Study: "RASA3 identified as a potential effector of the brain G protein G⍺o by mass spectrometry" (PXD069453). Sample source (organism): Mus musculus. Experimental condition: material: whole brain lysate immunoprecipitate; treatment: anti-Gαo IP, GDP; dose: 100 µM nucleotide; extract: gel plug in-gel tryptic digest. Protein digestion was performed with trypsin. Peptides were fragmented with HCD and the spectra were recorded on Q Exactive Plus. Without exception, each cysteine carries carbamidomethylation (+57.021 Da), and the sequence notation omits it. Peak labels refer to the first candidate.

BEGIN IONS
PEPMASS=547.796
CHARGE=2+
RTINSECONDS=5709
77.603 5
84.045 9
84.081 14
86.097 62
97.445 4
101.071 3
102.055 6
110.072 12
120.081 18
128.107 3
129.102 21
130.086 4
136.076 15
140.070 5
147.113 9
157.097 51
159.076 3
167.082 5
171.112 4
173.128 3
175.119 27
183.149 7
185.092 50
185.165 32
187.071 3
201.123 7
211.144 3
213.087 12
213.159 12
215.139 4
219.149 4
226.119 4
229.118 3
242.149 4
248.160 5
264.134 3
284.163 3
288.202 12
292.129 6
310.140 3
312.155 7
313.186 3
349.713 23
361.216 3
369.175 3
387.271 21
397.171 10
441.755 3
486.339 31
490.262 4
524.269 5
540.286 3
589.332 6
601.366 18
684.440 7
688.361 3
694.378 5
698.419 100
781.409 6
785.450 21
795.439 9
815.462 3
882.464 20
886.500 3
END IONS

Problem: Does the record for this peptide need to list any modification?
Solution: Yes. On the peptide: cyclisation to pyroglutamate on the N-terminus.

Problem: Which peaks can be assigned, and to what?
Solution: 175.119 [y1], 288.202 [y2], 387.271 [y3], 486.339 [y4], 601.366 [y5], 698.419 [y6], 349.713 [y6 2+], 785.450 [y7], 441.755 [y8 2+], 213.087 [b2], 310.140 [b3], 397.171 [b4], 292.129 [b3-H2O], 84.045 [a1], 185.092 [a2], 369.175 [a4], 185.165 [internal VL-CO], 213.159 [internal VL], 312.155 [internal PDV], 86.097 [Imm-L/I], 101.071 [Imm-Q]

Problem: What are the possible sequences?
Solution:
1. (-17.03)-QTPSPDVVLR, secure, 99%